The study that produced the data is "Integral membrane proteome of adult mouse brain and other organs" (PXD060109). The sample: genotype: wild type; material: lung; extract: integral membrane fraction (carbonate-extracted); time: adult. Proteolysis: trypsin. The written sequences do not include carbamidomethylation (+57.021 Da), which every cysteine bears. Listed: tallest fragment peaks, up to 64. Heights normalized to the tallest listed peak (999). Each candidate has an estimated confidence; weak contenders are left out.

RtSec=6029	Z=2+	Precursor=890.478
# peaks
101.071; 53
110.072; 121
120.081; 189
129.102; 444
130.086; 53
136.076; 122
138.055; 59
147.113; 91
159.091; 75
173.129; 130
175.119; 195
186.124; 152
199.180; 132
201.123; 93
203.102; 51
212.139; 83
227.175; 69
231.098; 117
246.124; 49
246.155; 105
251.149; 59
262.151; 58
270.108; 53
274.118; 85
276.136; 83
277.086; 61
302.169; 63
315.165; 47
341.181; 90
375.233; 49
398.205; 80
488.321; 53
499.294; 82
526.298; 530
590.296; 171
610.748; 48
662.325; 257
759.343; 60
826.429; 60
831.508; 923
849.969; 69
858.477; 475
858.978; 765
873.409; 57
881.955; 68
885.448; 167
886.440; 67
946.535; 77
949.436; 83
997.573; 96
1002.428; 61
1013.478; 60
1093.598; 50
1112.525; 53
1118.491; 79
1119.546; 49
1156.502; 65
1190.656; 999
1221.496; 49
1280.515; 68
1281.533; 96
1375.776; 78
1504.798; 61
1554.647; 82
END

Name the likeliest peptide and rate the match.
KM[Oxidation]EGKPFDPVFILSR, high, 99%

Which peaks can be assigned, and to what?
- y1, 175.119
- y2, 262.151
- y3, 375.233
- y4, 488.321
- y7, 831.508
- y8, 946.535
- y9, 1093.598
- y10, 1190.656
- y12, 1375.776
- y13, 1504.798
- y14++, 826.429
- b2, 276.136
- b5, 590.296
- b8, 949.436
- b2-CH4SO, 212.139
- b3-CH4SO, 341.181
- b4-CH4SO, 398.205
- b5-CH4SO, 526.298
- b8-CH4SO, 885.448
- precursor-CH4SO++, 858.477
- precursor-NH3++, 881.955
- EGK internal, 315.165
- immonium F, 120.081
- precursor-CH4SO++ iso1, 858.978

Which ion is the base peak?
The ion observed at m/z 1190.656 is y10. It represents the last 10 residues (PFDPVFILSR), charge 1+.

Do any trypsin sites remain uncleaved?
No cut occurred after K1, so the count is 1.